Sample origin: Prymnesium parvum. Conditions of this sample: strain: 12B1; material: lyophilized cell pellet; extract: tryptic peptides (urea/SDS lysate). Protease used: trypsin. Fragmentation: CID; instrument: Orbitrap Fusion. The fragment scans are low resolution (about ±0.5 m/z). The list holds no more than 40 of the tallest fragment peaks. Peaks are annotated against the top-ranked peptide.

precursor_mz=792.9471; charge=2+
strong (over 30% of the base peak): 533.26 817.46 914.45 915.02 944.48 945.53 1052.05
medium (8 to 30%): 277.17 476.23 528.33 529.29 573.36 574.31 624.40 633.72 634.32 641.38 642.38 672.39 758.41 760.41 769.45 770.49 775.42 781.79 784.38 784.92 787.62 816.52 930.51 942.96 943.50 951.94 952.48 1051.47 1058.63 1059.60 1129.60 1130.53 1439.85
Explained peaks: 528.33 b5, 529.29 b5 13C, 573.36 y5, 624.40 b6-NH3, 641.38 b6, 672.39 y6, 769.45 b8, 784.92 parent-NH3(2+), 816.52 y8, 944.48 y10
Hits: {"IELTAIGAGSVNQAIK": "fairly confident, 90%"}
Mods: none
Intensity explained: 20%
Cleavages seen: 5 of 15
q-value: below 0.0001
Source protein: DNA/RNA-binding protein Alba-like domain-containing protein (AB1Y20_020236, A0AB34JXC9)
Residues: 203-218
Stretches of unproven order: I1-A5, G7-A8, G9-S10, N12-K16